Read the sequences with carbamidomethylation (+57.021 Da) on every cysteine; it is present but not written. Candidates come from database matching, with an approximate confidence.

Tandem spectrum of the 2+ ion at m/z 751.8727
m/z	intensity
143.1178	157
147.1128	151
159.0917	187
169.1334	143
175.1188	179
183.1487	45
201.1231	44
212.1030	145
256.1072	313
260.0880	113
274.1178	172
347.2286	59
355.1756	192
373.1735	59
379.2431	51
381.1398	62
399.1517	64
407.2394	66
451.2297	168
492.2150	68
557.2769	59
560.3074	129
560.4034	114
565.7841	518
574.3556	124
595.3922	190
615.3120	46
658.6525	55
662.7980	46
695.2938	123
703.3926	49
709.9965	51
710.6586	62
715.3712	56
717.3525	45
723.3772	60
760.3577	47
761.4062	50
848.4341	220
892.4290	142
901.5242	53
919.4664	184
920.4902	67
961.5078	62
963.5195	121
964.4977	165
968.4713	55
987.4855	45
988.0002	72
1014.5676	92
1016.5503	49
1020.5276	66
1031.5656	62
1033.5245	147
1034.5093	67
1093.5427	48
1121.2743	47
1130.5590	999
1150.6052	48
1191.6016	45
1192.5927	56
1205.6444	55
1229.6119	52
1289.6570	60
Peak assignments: y1 175.1188 | y6 761.4062 | y7 848.4341 | y8 919.4664 | y9 1033.5245 | y10 1130.5590 | y10++ 565.7841 | y11 1229.6119 | y11++ 615.3120 | b2 274.1178 | y8-H2O++ 451.2297 | y10-NH3++ 557.2769 | b2-H2O 256.1072 | b3-H2O 355.1756 | int. PN 212.1030 | W immonium 159.0917
Candidate peptides:
1) WSVPNASCVQ[Deamidated]VVR	0.99
Modified residues: deamidation on Q10; Theoretical neutral mass: 1501.7347 Da; Matched intensity: 49%; Bonds covered: 7 of 12; Residues the ladder does not order: W1-S2, C8-V12

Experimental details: The biological source of the sample is Homo sapiens. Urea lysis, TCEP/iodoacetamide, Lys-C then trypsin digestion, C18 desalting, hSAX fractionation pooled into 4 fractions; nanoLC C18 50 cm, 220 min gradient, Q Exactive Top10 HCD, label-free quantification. Sample details: strain: NB4; material: cells; medium: RPMI-1640; method: label-free nanoLC-MS/MS, Q Exactive, Top10 HCD. The method of fragmentation was HCD.